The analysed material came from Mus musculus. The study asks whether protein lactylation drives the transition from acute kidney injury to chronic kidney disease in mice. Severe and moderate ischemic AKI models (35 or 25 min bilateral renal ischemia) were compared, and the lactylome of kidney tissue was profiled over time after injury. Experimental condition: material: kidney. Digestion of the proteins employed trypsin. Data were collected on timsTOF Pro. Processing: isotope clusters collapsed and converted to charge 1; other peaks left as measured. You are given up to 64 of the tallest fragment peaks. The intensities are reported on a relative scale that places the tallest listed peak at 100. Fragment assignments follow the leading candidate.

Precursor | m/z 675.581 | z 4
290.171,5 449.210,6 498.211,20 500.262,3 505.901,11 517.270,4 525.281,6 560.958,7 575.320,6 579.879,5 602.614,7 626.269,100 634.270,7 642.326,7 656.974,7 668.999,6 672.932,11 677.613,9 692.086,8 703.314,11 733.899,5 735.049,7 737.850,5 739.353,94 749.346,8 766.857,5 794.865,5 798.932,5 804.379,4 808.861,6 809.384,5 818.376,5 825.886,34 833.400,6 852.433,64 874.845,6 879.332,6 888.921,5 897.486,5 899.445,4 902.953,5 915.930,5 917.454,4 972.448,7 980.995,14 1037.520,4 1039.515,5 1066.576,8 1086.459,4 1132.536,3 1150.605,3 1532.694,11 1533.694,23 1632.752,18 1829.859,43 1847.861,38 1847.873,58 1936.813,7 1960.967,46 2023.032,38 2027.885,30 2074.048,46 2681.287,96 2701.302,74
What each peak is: 449.21 = b3 | 498.21 = y3 | 525.28 = y7-NH3²⁺ | 626.27 = y4 | 739.35 = y5 | 749.35 = b5 | 766.86 = b12²⁺ | 808.86 = b13-NH3²⁺ | 852.43 = y6 | 915.93 = b14-NH3²⁺ | 981.00 = b15²⁺ | 1037.52 = b16²⁺ | 1066.58 = y7 | 1150.61 = y8-NH3 | 1532.69 = b12 | 1829.86 = b14-H2O | 1847.87 = b14 | 1960.97 = b15 | 2074.05 = b16
First choice: RYEYHPVC(+57.02)ADLQTK(+86.04)ILQC(+57.02)YR - possible, 40%